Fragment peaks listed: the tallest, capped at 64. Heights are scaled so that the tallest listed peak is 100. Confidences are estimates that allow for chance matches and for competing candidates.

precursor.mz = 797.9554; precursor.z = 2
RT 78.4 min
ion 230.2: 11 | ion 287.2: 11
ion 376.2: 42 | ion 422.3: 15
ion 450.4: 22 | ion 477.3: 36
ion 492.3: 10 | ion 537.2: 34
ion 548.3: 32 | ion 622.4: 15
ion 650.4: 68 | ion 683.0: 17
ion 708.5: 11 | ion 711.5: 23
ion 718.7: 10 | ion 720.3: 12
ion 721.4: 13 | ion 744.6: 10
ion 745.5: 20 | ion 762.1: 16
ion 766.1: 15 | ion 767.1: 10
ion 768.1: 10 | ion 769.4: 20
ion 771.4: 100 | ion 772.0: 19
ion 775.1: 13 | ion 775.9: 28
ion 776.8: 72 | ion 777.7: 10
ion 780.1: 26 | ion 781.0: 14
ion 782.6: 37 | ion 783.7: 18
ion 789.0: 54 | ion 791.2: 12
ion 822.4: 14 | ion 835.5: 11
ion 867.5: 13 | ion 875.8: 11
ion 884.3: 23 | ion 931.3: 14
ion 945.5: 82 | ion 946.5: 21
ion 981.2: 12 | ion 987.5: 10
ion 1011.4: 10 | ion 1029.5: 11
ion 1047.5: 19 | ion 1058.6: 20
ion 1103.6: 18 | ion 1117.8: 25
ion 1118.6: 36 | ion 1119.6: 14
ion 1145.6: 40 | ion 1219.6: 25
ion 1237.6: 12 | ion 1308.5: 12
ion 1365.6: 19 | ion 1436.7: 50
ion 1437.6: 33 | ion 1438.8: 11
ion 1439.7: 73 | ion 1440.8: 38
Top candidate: (tmt)-GYSIFSYATK(tmt) (prob. 0.99)
Mods: a TMT 6/10/11-plex tag on the N-terminus and a TMT 6/10/11-plex tag on K10 | Molecular formula: C70[13C]8H117N13[15N]2O20 | Theoretical neutral mass: 1593.8808 Da | Protein: C-reactive protein (CRP, P02741) | Protein positions: 66-75 | Precursor neutral mass: 1593.896 Da | Order not fixed by the main ion series: F5-S6
Explained peaks: 287.2 b(1)+, 376.2 y(1)+, 422.3 a(2)+, 450.4 b(2)+, 477.3 y(2)+, 537.2 b(3)+, 548.3 y(3)+, 622.4 a(4)+, 650.4 b(4)+, 711.5 y(4)+, 769.4 a(5)+, 789.0 prec-H2O++, 945.5 y(6)+, 946.5 y(6)+ 13C, 1029.5 b(7)-H2O+, 1047.5 b(7)+, 1058.6 y(7)+, 1118.6 b(8)+, 1119.6 b(8)+ 13C, 1145.6 y(8)+, 1219.6 b(9)+, 1308.5 y(9)+

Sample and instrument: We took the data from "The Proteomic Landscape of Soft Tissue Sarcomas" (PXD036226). The sample is from Homo sapiens. Experimental condition: material: formalin-fixed paraffin-embedded tumour tissue; clinical group: soft tissue sarcoma; mixed: 10 sarcoma patient samples plus pooled reference; fraction: high-pH fraction 05. Proteolytic enzyme: trypsin. MS2 spectra: CID, acquired on Orbitrap Fusion Lumos. MS2 resolution: low (0.5 m/z tolerance).